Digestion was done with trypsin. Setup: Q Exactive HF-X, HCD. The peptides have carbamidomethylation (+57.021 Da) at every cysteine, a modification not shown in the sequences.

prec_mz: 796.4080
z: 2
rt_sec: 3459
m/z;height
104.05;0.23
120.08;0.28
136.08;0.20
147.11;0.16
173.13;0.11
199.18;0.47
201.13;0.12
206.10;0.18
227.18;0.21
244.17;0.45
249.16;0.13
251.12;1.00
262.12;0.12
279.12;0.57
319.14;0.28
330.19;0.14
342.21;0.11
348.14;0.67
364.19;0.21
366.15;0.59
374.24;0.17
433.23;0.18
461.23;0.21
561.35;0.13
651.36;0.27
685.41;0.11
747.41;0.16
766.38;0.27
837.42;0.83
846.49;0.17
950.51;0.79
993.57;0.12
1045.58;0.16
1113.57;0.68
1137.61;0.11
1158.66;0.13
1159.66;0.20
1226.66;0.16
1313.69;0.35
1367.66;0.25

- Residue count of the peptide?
  Number of residues: 13.

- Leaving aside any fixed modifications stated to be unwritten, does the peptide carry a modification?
  None to report.

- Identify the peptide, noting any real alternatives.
  #1 MFSLYIADNYNLK (firm, 99%)

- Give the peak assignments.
  imm M: 104.05
imm F: 120.08
imm Y: 136.08
y1+: 147.11
SL-CO internal: 173.13
SL internal: 201.13
a2+: 251.12
b2+: 279.12
b3-H2O+: 348.14
SLY internal: 364.19
b3+: 366.15
y3+: 374.24
b4-H2O+: 461.23
y5+: 651.36
y6+: 766.38
y7+: 837.42
y8+: 950.51
y9+: 1113.57
y10+: 1226.66
y11+: 1313.69

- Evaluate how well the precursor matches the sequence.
  Theoretical m/z = 796.3949, thus error = +16.5 ppm.

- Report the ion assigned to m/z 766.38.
  Assignment for m/z 766.38: y6+, i.e. the last 6 residues (DNYNLK), charge 1+.